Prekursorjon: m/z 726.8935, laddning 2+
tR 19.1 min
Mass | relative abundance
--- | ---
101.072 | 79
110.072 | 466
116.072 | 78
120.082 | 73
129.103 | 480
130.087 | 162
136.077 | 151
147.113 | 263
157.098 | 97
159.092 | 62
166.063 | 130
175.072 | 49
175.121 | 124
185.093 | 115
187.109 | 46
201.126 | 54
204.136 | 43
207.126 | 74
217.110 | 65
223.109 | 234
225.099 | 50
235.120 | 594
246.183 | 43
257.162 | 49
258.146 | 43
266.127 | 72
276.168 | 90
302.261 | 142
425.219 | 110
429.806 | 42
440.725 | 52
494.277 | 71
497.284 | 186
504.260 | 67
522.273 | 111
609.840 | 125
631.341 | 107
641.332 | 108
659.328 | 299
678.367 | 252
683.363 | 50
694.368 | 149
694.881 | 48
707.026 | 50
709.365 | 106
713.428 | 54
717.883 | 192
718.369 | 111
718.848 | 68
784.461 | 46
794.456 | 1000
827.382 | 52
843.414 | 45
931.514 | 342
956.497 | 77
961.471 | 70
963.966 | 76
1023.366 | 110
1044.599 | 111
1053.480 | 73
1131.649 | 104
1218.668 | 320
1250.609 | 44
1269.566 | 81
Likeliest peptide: PHSSLHPSIPQPR, very high, 99%
Modified residues: none; Monoisotopic mass: 1451.7633 Da; Mass error: +6.3 ppm; Matched intensity: 60%; Backbone bonds with an ion: 9 of 12; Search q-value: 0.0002; Protein match: Stimulator of interferon genes protein (STING1, F7AI13); Protein positions: 2-14; Species: Equus caballus; Observed mass: 1451.772 Da
Ion assignments:
101.072,imm. Q
110.072,imm. H
157.098,internal PS-28
175.072,internal SS
175.121,y1
185.093,internal PS
201.126,internal SL
207.126,a2
217.110,b2-18
225.099,internal HS
235.120,b2
425.219,internal HSSL
494.277,a5
497.284,y4
504.260,b5-18
522.273,b5
609.840,y11(2+)
659.328,b6
678.367,y12(2+)
717.883,prec-18(2+)
718.369,prec-17(2+)
794.456,y7
843.414,b8
931.514,y8
956.497,b9
1044.599,y9
1131.649,y10
1218.668,y11

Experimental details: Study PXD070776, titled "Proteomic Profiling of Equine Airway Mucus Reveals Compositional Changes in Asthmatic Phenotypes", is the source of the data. The analysed material came from Equus caballus. Recorded for this sample: material: airway mucus from bronchoalveolar lavage fluid; extract: Alcian Blue precipitated mucus pellet, FASP tryptic digest. The proteins were cleaved with trypsin. The mass spectrometer used was Q Exactive HF, with HCD as the fragmentation method.